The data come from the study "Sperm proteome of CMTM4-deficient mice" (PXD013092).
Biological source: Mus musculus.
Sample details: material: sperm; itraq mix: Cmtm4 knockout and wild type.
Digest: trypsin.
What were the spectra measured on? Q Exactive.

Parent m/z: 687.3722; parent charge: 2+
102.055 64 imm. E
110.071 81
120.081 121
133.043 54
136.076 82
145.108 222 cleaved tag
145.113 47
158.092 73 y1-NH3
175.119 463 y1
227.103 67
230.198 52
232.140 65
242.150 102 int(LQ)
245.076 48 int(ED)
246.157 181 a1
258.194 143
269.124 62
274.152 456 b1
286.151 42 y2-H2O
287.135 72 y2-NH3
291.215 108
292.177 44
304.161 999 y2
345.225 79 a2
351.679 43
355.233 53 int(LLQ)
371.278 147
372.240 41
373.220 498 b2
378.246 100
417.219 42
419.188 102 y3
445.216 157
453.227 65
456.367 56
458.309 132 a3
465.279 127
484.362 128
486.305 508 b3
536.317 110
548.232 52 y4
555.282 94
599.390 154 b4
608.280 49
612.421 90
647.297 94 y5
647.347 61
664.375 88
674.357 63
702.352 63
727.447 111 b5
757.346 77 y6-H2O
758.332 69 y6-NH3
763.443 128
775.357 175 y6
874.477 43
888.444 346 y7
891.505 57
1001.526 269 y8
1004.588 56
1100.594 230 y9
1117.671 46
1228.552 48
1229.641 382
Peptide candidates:
1. [+144.1021]-EVLLQVEDER 99%
Formula: C56[13C]3H100N15[15N]O21
Calculated mass: 1372.7320 Da
Mass error: -1.6 ppm
Matched intensity: 64%
Cleavages seen: 9 of 9
Species: Mus musculus
Observed mass: 1372.730 Da
Order not shown by the fragments: none